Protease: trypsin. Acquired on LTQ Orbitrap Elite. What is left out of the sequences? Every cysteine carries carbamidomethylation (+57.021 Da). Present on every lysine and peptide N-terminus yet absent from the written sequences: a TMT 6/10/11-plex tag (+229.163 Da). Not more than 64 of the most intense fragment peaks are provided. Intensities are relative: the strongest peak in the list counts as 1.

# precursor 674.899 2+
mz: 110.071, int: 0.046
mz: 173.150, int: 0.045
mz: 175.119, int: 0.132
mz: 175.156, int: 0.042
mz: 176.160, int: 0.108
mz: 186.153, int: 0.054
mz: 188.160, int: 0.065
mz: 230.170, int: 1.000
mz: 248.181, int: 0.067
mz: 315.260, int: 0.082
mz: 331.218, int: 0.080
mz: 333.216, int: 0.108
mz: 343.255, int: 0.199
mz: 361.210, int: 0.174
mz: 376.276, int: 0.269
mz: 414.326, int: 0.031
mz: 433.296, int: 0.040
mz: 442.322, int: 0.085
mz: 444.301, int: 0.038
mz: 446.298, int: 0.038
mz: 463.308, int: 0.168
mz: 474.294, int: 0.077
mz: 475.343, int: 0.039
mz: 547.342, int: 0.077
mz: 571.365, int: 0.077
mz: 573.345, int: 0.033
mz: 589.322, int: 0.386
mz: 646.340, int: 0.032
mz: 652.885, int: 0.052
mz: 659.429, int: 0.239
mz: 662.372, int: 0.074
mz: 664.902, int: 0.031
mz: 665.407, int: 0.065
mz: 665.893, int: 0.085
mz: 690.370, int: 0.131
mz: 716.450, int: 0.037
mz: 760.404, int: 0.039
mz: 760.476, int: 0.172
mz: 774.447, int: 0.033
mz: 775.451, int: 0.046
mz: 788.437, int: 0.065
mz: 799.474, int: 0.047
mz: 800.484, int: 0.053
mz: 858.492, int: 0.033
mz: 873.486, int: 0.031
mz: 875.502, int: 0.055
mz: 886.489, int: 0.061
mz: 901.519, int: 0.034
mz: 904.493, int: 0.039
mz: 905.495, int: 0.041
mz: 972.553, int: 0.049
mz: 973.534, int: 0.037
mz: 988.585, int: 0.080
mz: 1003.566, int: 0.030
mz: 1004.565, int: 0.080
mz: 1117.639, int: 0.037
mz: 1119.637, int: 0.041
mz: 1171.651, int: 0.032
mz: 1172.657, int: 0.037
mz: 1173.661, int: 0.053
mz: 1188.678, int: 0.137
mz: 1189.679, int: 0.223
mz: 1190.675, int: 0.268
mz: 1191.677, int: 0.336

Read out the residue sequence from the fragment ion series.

Precursor m/z = 674.899, charge = 2+, neutral mass = 1347.783 Da.

y series from the C-terminal end, starting value H2O + H+ (19.018):
y1 376.276: +357.258 = K(+229.16)
y2 463.308: +87.032 = S
y4 659.429: +196.121 = a gap consistent with P + V
y5 760.476: +101.047 = T
y6 875.502: +115.026 = D
y7 988.585: +113.083 = L/I
End of the y ladder to MH+: 360.21 = M with the terminal +229.16

The b ions, taken from the N-terminus, build up from a proton (1.007):
b1 361.210: +360.203 = M with the terminal +229.16
b2 474.294: +113.084 = L/I
b3 589.322: +115.028 = D
b4 690.370: +101.048 = T
b6 886.489: +196.119 = a gap consistent with P + V
The last b ion falls 444.29 short of MH+ minus water, which corresponds to a gap consistent with K(+229.16) + S

Together the steps give MLDT[gap 196.119]SK, with each open stretch written as its mass. Leu and Ile weigh the same, so both are written L.

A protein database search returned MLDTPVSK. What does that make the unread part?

- PV: calculated 196.121, observed 196.119
Its calculated mass is 1347.784 Da, and the precursor gives 1347.783.

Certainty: 99%
Fragment assignments: tag ion (230.170); a1+ (333.216); b1+ (361.210); y1+ (376.276); a2+ (446.298); y2+ (463.308); b2+ (474.294); b3+ (589.322); y4+ (659.429); a4+ (662.372); prec-H2O++ (665.893); b4+ (690.370); y5+ (760.476); a6+ (858.492); y6+ (875.502); b6+ (886.489); y7+ (988.585)